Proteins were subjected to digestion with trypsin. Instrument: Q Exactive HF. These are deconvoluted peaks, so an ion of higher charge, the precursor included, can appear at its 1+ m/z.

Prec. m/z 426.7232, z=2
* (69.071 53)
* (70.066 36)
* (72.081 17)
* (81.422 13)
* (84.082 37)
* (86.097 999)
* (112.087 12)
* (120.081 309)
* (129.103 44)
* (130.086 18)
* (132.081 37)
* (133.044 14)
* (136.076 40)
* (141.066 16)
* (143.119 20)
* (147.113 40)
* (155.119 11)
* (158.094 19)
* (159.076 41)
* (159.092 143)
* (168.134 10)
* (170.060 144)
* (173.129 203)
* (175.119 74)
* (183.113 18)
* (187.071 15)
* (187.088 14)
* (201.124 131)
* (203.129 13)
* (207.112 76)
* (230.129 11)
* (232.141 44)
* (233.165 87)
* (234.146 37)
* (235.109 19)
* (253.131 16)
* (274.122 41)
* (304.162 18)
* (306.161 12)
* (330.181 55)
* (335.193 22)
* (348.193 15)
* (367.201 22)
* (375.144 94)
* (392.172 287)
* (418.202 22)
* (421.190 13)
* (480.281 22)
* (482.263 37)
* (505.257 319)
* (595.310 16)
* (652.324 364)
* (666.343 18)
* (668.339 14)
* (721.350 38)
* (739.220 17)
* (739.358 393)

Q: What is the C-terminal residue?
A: Arginine (R)

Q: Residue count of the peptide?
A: Its length is 7 residues.

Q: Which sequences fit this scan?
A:
1. ISFIC(+57.02)GR 99%

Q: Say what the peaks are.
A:
175.119 y1
232.141 y2
392.172 y3
505.257 y4
253.131 y4++
652.324 y5
739.358 y6
201.124 b2
348.193 b3
158.094 y1-NH3
375.144 y3-NH3
721.350 y6-H2O
183.113 b2-H2O
330.181 b3-H2O
173.129 a2
207.112 int. SF-CO
235.109 int. SF
274.122 int. IC(+57.02)
421.190 int. FIC(+57.02)
86.097 L/I immonium
112.087 R-NH3 immonium
120.081 F immonium
133.044 C(cam) immonium

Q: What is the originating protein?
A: Biotin carboxylase (BJF96_g3229, A0AA44WMY0), residues 1290 to 1296 (not unique: other genes encoding it, 1).

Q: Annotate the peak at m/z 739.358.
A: The ion y6 accounts for m/z 739.358: the last 6 residues (SFICGR), charge 1+.

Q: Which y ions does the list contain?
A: y1, y2, y3, y4, y5 and y6.